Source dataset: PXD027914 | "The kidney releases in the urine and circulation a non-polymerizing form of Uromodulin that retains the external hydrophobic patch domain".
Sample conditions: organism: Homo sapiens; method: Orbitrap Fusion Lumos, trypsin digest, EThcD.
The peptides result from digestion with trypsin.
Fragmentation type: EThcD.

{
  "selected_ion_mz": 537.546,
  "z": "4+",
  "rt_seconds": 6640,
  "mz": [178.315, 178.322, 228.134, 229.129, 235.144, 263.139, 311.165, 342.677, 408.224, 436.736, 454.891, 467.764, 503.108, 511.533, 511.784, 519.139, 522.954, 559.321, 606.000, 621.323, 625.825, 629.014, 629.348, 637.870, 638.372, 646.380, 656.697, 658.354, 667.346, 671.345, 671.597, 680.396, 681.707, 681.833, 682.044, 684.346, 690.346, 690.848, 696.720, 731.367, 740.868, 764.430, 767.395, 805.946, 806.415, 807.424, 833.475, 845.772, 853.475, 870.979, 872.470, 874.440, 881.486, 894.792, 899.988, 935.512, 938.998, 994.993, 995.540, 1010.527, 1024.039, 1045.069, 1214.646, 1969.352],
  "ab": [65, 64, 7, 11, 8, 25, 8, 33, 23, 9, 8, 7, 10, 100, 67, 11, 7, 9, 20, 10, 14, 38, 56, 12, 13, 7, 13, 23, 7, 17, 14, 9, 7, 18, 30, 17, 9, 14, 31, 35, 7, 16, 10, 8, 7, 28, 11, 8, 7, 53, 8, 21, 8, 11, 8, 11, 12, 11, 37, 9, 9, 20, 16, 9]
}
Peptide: YVAGEVTHNLLTLVHPDLR, probability 99%
Modifications: none | Molecular formula: C97H155N27O28 | Theoretical neutral mass: 2146.1535 Da | Backbone bonds with an ion: 10 of 18 | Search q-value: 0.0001 | Order taken from the database: A3-G4, E5-H8, N9-L11, L13-V14, H15-P16
Assigned peaks: y17(3+) M+1 (629.35), z15(2+) (870.98), y17(3+) (629.01), c18(2+) (995.54), b2 (263.14), c12(2+) (658.35), c4 (408.22), c8 (874.44), c14(2+) (764.43), c11 (1214.65), z11(2+) M+1 (638.37), z18(3+) (656.70), z11(2+) (637.87), c17(2+) (939.00), z7 (833.48), z5 (621.32), z5(2+) (311.17), c16(2+) (881.49), y14-17(2+) (805.95), a2 (235.14), z8(2+) (467.76), internal VAG (228.13)